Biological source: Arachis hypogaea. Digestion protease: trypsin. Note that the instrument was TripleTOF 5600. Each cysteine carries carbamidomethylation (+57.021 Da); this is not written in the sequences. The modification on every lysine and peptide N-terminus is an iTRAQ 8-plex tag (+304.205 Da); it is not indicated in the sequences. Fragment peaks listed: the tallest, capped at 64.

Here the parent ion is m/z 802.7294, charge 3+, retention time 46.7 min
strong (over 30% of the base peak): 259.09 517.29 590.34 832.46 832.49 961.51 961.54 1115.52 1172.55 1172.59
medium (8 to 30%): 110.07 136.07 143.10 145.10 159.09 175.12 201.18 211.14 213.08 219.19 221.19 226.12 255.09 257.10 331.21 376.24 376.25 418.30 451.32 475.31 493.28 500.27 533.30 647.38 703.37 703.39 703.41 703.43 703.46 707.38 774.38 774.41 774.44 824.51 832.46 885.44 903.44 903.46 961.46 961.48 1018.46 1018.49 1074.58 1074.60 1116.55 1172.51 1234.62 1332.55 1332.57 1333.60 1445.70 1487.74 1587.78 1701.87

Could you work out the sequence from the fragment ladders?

Precursor neutral mass is 2405.166 Da (m/z 802.7294, charge state 3+).

From the C-terminus, the y series, with water plus one proton (19.018) as its origin:
y1 175.12: +156.10 = R
y ion 331.21: +156.09 = a gap (could be R, or G + V, in either order)
y ion 517.29: +186.08 = W
y ion 703.37: +186.08 = W
y ion 774.41: +71.04 = A
y ion 903.44: +129.03 = E
y ion 1018.46: +115.02 = D
y ion 1115.52: +97.06 = P
y ion 1172.55: +57.03 = G
y ion 1332.57: +160.02 = C(+57.02)
Step from the last y ion to MH+: 1073.60 = an unread stretch

Starting from a proton (1.007), the b series reads from the N-terminus:
b1 376.25: +375.24 = A with the terminal +304.21
b2 475.31: +99.06 = V
b3 590.34: +115.03 = D
b4 703.43: +113.09 = L/I
b5 832.46: +129.03 = E
b6 961.51: +129.05 = E
b7 1074.60: +113.09 = L/I
b8 1234.62: +160.02 = C(+57.02)

Partial sequence: AVDLEELCGPDEAWW<gap 156.09>R. Read L as L or I.

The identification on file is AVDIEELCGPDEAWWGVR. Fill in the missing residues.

- GV: calculated 156.090, observed 156.09
Calculated mass 2405.163 Da; observed 2405.166 Da.

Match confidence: 99%
Peaks accounted for: W immonium 159.09; y1 175.12; internal PD 213.08; internal EE 259.09; y3 331.21; b1 376.25; b2 475.31; y4-17 500.27; y4 517.29; b3 590.34; y5 703.37; b4 703.43; y6 774.41; b5 832.46; y7-18 885.44; y7 903.44; b6 961.51; y8 1018.46; b7 1074.60; y9 1115.52; y10 1172.55; b8 1234.62; y11 1332.57